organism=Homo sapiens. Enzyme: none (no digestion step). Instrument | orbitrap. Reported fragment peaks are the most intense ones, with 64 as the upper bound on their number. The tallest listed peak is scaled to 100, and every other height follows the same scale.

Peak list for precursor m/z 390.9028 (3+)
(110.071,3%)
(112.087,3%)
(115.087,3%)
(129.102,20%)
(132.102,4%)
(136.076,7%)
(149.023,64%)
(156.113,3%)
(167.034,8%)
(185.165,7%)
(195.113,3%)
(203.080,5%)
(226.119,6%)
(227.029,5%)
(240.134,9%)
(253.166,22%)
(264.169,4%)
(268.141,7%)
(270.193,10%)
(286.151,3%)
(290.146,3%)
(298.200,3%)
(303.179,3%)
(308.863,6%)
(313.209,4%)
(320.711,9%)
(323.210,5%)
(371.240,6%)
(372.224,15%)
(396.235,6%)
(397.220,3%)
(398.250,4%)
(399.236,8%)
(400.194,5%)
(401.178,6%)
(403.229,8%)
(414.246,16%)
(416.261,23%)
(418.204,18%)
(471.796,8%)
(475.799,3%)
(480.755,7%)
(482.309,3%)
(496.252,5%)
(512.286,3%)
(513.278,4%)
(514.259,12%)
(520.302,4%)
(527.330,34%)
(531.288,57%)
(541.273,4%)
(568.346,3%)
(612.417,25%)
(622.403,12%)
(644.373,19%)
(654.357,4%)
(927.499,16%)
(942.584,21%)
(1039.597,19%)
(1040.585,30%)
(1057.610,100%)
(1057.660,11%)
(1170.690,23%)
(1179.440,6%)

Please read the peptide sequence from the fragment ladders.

The precursor ion at m/z 390.9028 carries charge 3+, so its neutral mass is 1169.687 Da.

Series: y; read from: C-terminus; start: water plus a proton (19.018):
y1 132.102: +113.084 = L/I
y3 403.229: +271.127 = a gap consistent with D + R
y4 531.288: +128.059 = Q
y5 644.373: +113.085 = L/I
y ion 1057.610: +413.237 = an open gap
Spacing between the final y ion and MH+: 113.08 = L/I

We read the b series from the N-terminus, starting from a proton (1.007):
b2 270.193: +269.186 = a gap consistent with L/I + R
b3 399.236: +129.043 = E
b4 527.330: +128.094 = K
b ion 1039.597: +512.267 = an open gap
From: last b ion; to: whole peptide (MH+ - H2O); difference: 113.09 = L/I

The complement of y 1057.610 lies 156.10 from b 270.193: R

Together the steps give LREKLQ(271.127 Da)L, with each open stretch written as its mass. L = Leu or Ile.

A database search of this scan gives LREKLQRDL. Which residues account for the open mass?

Gap 271.127 -> RD (271.128)
Total: 1169.688 Da calculated, 1169.687 Da from the precursor.

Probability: 99%
Labelled peaks: y8 (1057.610), y4 (531.288), b4 (527.330), y8-NH3 (1040.585), precursor (1170.690), b2-NH3 (253.166), y5 (644.373), b8 (1039.597), int(REK) (414.246), b5-H2O (622.403), y4-NH3 (514.259), b2 (270.193), b5²⁺ (320.711), y3 (403.229), b3 (399.236), int(RE-H2O) (268.141), int(REK-H2O) (396.235), a3 (371.240), int(QRD) (400.194), b4²⁺ (264.169), int(LQR) (398.250), y4-H2O (513.278), y1 (132.102), b8²⁺ (520.302), R-NH3 immonium (112.087), int(RE) (286.151)